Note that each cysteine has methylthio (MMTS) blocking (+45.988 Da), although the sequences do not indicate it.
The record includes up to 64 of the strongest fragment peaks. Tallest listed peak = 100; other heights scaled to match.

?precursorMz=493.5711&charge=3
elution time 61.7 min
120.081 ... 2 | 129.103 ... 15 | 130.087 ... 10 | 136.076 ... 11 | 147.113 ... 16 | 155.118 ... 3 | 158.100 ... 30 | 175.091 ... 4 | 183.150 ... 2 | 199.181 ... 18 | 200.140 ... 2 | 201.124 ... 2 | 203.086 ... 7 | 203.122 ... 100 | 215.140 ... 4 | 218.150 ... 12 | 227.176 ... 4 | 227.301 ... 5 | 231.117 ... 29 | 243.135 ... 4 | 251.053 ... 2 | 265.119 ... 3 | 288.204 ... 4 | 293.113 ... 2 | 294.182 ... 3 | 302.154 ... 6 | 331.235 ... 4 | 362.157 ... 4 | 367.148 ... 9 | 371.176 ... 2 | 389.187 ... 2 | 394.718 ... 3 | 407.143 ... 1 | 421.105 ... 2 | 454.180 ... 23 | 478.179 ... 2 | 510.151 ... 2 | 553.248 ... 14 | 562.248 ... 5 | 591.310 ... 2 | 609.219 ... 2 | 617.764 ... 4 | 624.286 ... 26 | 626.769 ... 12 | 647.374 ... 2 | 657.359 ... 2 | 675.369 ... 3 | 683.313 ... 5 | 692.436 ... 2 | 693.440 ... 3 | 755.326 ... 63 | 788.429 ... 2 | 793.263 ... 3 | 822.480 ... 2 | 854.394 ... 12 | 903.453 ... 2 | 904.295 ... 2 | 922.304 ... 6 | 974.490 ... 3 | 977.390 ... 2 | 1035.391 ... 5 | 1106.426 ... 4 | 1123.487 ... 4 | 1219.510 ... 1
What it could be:
* LLECADDRADLAK (high)
Modifications: only the fixed ones
Calculated mass: 1477.6905 Da
Mass error: +0.7 ppm
Cleavages seen: 9 of 12
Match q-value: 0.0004
Precursor neutral mass: 1477.691 Da
Termini: one end was not made by the enzyme
Fragment assignments: y1-H2O+ at 129.103; y1-NH3+ at 130.087; y1+ at 147.113; a2+ at 199.181; y2-H2O+ at 200.140; y2-NH3+ at 201.124; y2+ at 218.150; b2+ at 227.176; y3+ at 331.235; y7++ at 394.718; y10-H2O++ at 553.248; y10++ at 562.248; y11-H2O++ at 617.764; y11++ at 626.769; y12++ at 683.313; y7+ at 788.429; y8+ at 903.453; y9+ at 974.490; y10+ at 1123.487

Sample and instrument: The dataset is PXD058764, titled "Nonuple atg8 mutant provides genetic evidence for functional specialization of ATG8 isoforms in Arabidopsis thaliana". The specimen is from Arabidopsis thaliana. Sample details: strain: Col-0; material: seedlings, 7-day-old; extract: streptavidin pull-down of biotinylated proteins, on-bead trypsin digest. Digest: trypsin. Spectra were acquired by HCD fragmentation; the instrument was Orbitrap Exploris 480.